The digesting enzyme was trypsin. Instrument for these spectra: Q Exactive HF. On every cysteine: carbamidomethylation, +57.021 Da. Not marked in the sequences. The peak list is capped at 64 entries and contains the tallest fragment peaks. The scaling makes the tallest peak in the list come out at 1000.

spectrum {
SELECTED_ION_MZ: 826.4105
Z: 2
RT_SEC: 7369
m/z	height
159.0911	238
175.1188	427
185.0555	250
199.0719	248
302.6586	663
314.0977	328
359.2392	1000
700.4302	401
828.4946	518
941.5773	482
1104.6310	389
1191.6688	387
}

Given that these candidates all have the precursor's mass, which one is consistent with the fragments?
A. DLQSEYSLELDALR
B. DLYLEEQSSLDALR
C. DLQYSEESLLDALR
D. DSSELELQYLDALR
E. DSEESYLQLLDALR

Answer E: DSEESYLQLLDALR. Matches (b and y ions) = 2 for A, 2 for B, 3 for C, 2 for D and 7 for E.

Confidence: 0.99
Annotation: 175.1188 [y1] | 185.0555 [b2-H2O] | 314.0977 [b3-H2O] | 359.2392 [y3] | 700.4302 [y6] | 828.4946 [y7] | 941.5773 [y8] | 1104.6310 [y9] | 1191.6688 [y10]